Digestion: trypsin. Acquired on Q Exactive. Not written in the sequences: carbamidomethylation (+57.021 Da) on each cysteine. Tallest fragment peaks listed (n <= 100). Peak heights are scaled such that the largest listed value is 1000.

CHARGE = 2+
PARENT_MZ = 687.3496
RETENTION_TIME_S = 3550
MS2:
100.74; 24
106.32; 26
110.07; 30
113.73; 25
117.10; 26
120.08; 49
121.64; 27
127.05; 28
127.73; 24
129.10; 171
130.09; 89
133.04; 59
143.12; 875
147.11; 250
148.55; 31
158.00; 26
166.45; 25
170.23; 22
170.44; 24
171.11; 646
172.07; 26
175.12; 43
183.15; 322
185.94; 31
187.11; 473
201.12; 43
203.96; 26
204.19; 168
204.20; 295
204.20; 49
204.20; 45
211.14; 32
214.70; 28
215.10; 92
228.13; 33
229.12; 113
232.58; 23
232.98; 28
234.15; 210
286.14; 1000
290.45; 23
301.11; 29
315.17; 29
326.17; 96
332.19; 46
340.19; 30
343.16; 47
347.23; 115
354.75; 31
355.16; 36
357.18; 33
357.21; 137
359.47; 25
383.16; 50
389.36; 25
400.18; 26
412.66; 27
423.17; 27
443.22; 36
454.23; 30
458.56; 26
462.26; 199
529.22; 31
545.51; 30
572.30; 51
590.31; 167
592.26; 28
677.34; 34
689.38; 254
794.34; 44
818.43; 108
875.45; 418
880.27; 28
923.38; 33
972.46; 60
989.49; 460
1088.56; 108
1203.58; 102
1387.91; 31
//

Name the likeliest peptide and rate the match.
GLDVNGEVQDLSK
Estimated probability: 0.99

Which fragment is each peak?
147.11 -> y1+; 234.15 -> y2+; 347.23 -> y3+; 462.26 -> y4+; 590.31 -> y5+; 689.38 -> y6+; 818.43 -> y7+; 875.45 -> y8+; 989.49 -> y9+; 1088.56 -> y10+; 1203.58 -> y11+; 171.11 -> b2+; 286.14 -> b3+; 129.10 -> y1-H2O+; 130.09 -> y1-NH3+; 572.30 -> y5-H2O+; 972.46 -> y9-NH3+; 143.12 -> a2+; 172.07 -> internal NG; 187.11 -> internal DV-CO; 201.12 -> internal LS; 215.10 -> internal DV; 228.13 -> internal VQ; 229.12 -> internal LD; 301.11 -> internal NGE; 343.16 -> internal VQD; 357.18 -> internal EVQ; 400.18 -> internal VNGE

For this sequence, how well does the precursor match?
Taking 687.3490 as the calculated m/z, the error equals +0.9 ppm.

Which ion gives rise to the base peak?
m/z 286.14 is due to b3+, that is, the first 3 residues (GLD), charge 1+.

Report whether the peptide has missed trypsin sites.
None present.

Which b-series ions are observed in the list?
b2 and b3.